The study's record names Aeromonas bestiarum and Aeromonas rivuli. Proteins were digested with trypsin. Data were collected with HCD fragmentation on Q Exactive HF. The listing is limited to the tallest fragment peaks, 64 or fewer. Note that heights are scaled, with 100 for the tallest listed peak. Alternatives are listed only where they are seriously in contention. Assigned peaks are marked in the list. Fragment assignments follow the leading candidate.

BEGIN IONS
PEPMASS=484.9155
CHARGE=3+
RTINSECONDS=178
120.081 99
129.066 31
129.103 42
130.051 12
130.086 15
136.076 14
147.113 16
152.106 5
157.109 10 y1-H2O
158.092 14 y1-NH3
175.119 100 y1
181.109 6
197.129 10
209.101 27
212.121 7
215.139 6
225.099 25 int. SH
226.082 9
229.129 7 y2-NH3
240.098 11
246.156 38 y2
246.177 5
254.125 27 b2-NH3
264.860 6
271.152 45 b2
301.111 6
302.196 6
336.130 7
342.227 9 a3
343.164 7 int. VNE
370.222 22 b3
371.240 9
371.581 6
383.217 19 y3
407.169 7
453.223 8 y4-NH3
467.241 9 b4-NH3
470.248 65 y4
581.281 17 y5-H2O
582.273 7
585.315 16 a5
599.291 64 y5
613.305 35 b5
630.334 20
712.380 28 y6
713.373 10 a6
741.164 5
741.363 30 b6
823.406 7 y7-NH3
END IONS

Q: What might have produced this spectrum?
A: NRVNEQLESHAR - 99%

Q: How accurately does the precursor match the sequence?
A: The calculated m/z comes out at 484.9149, for an error of +1.2 ppm.

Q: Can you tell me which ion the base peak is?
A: You are looking at y1 at m/z 175.119, which corresponds to the last residue (R), charge 1+.